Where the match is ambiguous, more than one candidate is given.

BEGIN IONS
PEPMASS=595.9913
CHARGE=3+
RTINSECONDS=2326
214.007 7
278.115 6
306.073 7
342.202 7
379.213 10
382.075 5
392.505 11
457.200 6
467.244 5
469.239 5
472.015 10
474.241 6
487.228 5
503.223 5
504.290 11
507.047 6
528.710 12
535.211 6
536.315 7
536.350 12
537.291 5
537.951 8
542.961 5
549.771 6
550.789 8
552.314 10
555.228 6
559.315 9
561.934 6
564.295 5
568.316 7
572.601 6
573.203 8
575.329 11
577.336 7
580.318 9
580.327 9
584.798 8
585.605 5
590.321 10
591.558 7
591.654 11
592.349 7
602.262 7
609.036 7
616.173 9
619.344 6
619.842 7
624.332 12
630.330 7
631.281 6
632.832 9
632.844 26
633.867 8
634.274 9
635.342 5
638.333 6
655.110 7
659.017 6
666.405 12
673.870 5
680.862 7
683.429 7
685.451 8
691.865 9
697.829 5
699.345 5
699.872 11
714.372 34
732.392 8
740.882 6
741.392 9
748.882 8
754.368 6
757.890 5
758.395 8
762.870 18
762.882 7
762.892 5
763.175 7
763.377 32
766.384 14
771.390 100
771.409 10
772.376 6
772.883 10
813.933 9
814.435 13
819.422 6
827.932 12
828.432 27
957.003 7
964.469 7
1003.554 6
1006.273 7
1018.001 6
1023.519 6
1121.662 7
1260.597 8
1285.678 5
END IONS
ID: RFYLGEKLQEYNIL
Probability correct: 99%
Other contenders: none close
Mods: none
Formula: C84H128N20O23
Monoisotopic mass: 1784.9461 Da
Precursor error: +3.3 ppm
Measured neutral mass: 1784.952 Da
Annotation:
342.202  y3-17
467.244  b3
504.290  b8(2+)
535.211  internal QEYN
559.315  b9-18(2+)
568.316  b9(2+)
580.327  b4
590.321  precursor-17(3+)
619.344  b5-18
624.332  b10-17(2+)
632.832  b10(2+)
714.372  b11(2+)
762.882  b12-17(2+)
766.384  b6
771.390  b12(2+)
819.422  b13-17(2+)
827.932  b13(2+)
1003.554  y8-17

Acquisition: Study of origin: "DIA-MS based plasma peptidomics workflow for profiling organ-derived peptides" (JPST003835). In terms of species, the sample is from Mus musculus. Sample conditions: material: liver; extract: endogenous peptide extract. The peptides were not produced by a protease digestion step. Analysis was carried out on timsTOF HT.